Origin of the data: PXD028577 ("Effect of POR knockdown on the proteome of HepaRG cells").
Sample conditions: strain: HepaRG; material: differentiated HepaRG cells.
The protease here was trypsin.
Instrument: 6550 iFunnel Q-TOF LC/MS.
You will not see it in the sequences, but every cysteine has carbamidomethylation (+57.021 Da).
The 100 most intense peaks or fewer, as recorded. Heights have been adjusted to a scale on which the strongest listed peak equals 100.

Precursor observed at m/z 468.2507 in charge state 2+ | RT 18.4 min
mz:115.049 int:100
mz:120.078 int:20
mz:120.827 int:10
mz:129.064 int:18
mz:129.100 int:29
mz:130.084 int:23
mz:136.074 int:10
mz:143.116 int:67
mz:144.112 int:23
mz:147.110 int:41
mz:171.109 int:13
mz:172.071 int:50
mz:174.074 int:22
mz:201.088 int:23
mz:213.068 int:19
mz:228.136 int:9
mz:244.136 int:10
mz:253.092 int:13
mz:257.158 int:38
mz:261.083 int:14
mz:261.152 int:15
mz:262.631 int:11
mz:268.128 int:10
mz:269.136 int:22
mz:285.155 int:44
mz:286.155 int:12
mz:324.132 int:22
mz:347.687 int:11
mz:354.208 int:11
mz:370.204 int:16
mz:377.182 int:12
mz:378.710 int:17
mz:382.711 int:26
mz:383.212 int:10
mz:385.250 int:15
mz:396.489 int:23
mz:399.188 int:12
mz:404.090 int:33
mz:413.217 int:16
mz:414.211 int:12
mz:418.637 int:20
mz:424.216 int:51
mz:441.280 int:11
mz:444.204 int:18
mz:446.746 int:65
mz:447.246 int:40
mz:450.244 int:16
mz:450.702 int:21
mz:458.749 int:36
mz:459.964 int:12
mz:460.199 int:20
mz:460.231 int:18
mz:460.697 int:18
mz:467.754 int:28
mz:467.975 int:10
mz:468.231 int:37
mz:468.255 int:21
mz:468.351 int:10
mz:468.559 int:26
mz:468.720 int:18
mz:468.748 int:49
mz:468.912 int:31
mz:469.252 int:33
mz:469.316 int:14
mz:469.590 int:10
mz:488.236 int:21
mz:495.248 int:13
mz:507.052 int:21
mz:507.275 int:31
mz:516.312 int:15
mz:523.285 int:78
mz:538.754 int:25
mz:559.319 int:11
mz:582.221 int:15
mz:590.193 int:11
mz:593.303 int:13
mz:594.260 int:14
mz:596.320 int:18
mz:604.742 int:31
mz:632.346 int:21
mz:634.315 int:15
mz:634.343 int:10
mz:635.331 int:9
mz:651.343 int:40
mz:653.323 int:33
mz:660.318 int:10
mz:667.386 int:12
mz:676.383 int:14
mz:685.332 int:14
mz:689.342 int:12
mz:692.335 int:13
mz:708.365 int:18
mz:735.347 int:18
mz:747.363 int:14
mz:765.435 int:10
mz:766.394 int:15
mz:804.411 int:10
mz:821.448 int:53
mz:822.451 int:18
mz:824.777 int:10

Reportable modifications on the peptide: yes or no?
Yes. Present: carbamylation on the N-terminus.

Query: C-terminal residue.
Lysine (K)

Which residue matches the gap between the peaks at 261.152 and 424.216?
Delta = 163.064; match: tyrosine (Y) (residue mass 163.063).

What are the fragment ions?
y1: 147.110
y2: 261.152
y3: 424.216
y4: 523.285
y5: 651.343
y6++: 382.711
y7: 821.448
b1: 115.049
b2: 172.071
b3: 285.155
b4: 413.217
y1-NH3: 130.084
y5-NH3: 634.315
y7-NH3: 804.411
b5-NH3: 495.248
a3: 257.158
int VYN: 377.182
Y immonium: 136.074
y6++ isotope: 383.212
y7 isotope: 822.451

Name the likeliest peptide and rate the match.
- (carb)-AGLQVYNK, 0.90

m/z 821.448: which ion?
The identity of the m/z 821.448 peak is y7: the last 7 residues (GLQVYNK), charge 1+.

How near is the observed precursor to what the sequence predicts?
That is an error of -0.4 ppm, since the calculated m/z is 468.2509.